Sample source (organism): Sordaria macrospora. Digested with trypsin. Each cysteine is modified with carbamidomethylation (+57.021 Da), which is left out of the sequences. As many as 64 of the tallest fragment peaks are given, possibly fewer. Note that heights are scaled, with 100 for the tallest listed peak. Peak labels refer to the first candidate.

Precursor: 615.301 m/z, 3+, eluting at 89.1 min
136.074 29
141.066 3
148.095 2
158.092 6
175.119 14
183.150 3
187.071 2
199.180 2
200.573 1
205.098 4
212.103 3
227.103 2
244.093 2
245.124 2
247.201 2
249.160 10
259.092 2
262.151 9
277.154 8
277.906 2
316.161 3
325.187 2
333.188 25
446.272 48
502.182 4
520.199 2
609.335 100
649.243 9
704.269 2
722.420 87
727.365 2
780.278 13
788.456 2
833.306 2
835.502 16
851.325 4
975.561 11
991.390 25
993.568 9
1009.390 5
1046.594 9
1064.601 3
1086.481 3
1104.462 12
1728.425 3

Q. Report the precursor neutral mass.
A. The expression (m/z − 1.00728) × 3 evaluates to 1842.881 Da.

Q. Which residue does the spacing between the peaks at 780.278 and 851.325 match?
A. Gap: 71.047 | Match: alanine (A) | Residue mass: 71.037

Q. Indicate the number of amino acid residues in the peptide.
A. It has 17 residues.

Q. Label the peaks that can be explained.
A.
175.119  y1 +R
262.151  y2 +S
333.188  y3 +A
446.272  y4 +L
609.335  y5 +Y
722.420  y6 +L
835.502  y7 +I
993.568  y9 +GT
1064.601  y10 +A
727.365  y13^2 +EEM
205.098  b2 +FG
520.199  b5 +GEE
649.243  b6 +E
780.278  b7 +M
851.325  b8 +A
1009.390  b10 +GT
158.092  y1-17
245.124  y2-17
316.161  y3-17
975.561  y9-18
1046.594  y10-18
833.306  b8-18
991.390  b10-18
1104.462  b11-18
187.071  internal-GE
244.093  internal-GGE
249.160  internal-LY-28
259.092  internal-EE
277.154  internal-LY
136.074  Imm-Y

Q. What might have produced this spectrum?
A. FGGEEEMAGTILYLASR 99%

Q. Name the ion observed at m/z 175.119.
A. m/z 175.119 = y1; the last residue (R), charge 1+.

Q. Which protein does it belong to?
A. Uncharacterized protein (SMACR_09397, A0A8S8ZFY6), residues 270 to 286.